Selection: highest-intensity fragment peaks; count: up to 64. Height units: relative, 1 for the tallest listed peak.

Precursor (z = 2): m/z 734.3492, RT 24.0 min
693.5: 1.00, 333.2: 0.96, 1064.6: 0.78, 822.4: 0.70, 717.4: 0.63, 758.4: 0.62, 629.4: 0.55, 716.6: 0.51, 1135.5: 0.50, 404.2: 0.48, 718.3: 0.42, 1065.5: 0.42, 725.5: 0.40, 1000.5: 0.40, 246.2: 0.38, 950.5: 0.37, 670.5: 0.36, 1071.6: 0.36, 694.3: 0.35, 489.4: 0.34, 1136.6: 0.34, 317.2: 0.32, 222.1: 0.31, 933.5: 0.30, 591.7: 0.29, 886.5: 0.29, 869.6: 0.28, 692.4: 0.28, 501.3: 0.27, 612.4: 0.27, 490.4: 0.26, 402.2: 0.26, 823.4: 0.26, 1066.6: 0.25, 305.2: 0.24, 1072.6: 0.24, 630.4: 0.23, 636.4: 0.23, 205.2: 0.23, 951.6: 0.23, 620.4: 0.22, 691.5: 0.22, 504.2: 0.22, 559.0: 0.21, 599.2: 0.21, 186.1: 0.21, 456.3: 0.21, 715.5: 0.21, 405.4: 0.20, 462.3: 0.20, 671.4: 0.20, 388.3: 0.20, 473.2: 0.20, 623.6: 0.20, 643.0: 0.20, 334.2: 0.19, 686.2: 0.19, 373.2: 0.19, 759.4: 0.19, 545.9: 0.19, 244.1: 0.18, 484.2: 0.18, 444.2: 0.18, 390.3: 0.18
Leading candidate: FGQANQEGM[Oxidation]TAAVK (firm)
PTMs: oxidation on M9
Formula: C61H98N18O22S
Share of listed intensity explained: 49%
Bond coverage: 11 of 13
Measured neutral mass: 1466.684 Da
Interpreted peaks:
205.2,b2
246.2,y2
305.2,a3
317.2,y3
333.2,b3
388.3,y4
404.2,b4
489.4,y5
501.3,b5-NH3
629.4,b6-NH3
630.4,b6-NH3 13C
636.4,y6
693.5,y7
694.3,y7 13C
725.5,prec-H2O++
822.4,y8
823.4,y8 13C
933.5,y9-NH3
950.5,y9
951.6,y9 13C
1064.6,y10
1065.5,y10 13C
1135.5,y11
1136.6,y11 13C

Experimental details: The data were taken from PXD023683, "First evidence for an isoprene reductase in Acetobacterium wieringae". Experimental condition: organism: enrichment culture (Acetobacterium wieringae and Comamonas sp.); material: cells; medium: H2/bicarbonate minimal medium; treatment: no isoprene; time: 10 days. Proteins were subjected to digestion with trypsin. Instrument = Orbitrap Fusion Lumos; fragmentation = HCD. The fragment scans are low resolution (about ±0.5 m/z).